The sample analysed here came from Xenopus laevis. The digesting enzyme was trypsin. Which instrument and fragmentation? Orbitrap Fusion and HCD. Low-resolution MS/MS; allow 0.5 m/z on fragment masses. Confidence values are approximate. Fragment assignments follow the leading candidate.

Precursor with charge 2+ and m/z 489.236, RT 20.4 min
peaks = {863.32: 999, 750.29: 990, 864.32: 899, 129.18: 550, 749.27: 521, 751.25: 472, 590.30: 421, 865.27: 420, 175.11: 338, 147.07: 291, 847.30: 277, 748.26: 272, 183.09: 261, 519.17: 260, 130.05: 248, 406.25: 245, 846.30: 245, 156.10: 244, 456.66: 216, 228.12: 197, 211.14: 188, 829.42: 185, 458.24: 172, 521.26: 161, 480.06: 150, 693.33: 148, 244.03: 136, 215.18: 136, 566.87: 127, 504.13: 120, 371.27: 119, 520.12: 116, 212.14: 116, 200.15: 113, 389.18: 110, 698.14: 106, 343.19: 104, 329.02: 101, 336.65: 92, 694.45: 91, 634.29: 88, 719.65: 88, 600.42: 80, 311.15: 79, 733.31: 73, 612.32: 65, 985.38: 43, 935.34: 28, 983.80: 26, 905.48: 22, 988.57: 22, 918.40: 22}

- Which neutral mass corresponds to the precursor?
  (m/z − 1.00728) × 2 = 976.457 Da.

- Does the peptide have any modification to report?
  None.

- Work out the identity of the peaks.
  175.11 = y1, 406.25 = y3, 519.17 = y4, 590.30 = y5, 693.33 = y6, 750.29 = y7, 864.32 = y8, 228.12 = b2, 389.18 = y3-NH3, 733.31 = y7-NH3, 847.30 = y8-NH3, 211.14 = b2-NH3, 200.15 = a2, 480.06 = p-H2O 2+, 520.12 = y4 isotope, 751.25 = y7 isotope, 865.27 = y8 isotope

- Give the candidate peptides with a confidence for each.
  INGCAIQCR [secure, 99%]